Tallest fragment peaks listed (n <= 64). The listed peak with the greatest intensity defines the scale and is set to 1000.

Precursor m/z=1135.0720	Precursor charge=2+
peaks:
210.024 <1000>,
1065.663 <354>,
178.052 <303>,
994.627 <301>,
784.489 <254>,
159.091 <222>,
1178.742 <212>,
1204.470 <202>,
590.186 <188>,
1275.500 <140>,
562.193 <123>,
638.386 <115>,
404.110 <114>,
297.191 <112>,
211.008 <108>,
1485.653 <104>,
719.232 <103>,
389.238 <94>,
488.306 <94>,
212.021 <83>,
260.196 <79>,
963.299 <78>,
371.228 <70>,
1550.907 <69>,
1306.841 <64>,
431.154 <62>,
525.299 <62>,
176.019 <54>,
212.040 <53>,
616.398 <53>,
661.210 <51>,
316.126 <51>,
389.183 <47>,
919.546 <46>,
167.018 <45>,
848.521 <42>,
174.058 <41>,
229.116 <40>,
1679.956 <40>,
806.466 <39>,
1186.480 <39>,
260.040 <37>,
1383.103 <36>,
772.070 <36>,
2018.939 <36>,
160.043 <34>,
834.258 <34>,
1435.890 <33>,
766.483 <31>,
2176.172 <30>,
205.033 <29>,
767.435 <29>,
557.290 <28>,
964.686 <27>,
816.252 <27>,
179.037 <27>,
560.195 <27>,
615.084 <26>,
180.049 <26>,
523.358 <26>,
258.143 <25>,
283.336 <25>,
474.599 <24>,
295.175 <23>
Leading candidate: [Acetyl]-MDDWEDEKIAPLPAKVELK, 0.99
Explained intensity: 58%
Measured neutral mass: 2268.129 Da
Marked peaks: 1065.663 [y(10)], 994.627 [y(9)], 784.489 [y(7)], 159.091 [immonium W], 1178.742 [y(11)], 1204.470 [b(9)], 590.186 [b(4)], 562.193 [a(4)], 638.386 [int. PAKVEL], 404.110 [b(3)], 297.191 [int. PAK], 1485.653 [b(12)], 719.232 [b(5)], 389.238 [y(3)], 488.306 [y(4)], 260.196 [y(2)], 963.299 [b(7)], 371.228 [y(3)-18], 1550.907 [y(14)], 1306.841 [y(12)], 431.154 [int. DWE], 525.299 [int. PAKVE], 616.398 [y(5)], 316.126 [int. WE], 174.058 [b(1)], 229.116 [int. VE], 1679.956 [y(15)], 834.258 [b(6)], 1435.890 [y(13)], 766.483 [y(7)-18], 816.252 [b(6)-18], 560.195 [int. WEDE], 258.143 [int. EK]

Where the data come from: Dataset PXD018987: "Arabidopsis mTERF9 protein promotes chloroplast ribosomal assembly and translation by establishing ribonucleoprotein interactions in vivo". The origin of the sample is Arabidopsis thaliana. Tandem mass spectra were obtained on Q Exactive.